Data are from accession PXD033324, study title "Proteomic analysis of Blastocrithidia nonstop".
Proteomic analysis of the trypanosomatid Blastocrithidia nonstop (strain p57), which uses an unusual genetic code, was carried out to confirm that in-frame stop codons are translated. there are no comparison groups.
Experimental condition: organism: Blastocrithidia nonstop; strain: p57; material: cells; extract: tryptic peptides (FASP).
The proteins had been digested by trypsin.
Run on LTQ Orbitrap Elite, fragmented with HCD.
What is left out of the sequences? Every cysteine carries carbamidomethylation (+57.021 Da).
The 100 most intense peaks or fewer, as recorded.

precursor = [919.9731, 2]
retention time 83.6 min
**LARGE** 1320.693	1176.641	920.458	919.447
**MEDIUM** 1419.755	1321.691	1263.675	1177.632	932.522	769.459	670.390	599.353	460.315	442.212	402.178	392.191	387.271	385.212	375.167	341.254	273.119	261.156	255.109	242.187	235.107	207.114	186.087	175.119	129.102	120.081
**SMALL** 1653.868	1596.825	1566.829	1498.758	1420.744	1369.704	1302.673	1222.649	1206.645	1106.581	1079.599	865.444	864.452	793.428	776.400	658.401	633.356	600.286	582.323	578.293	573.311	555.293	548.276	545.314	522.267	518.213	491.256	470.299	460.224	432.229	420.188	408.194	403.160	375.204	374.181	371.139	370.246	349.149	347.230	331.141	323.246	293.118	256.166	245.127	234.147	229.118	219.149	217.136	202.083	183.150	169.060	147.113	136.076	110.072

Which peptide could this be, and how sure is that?
ANSFVGSPFYVAPDVLR
Assignment confidence: very high, 99%

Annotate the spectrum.
  175.119 y1
  387.271 y3
  599.353 y5
  670.390 y6
  769.459 y7
  932.522 y8
  1079.599 y9
  1176.641 y10
  1263.675 y11
  1320.693 y12
  1419.755 y13
  1566.829 y14
  1653.868 y15
  186.087 b2
  273.119 b3
  420.188 b4
  370.246 y3-NH3
  582.323 y5-NH3
  1302.673 y12-H2O
  169.060 b2-NH3
  255.109 b3-H2O
  402.178 b4-H2O
  403.160 b4-NH3
  245.127 a3
  392.191 a4
  202.083 internal NS
  207.114 internal SF-CO
  235.107 internal SF
  331.141 internal NSF-H2O
  349.149 internal NSF
  408.194 internal PFY
  120.081 immonium F
  136.076 immonium Y
  1321.691 y12 isotope

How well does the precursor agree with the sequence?
Computed m/z 919.9754, giving -2.5 ppm error.

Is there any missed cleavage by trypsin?
Zero missed sites.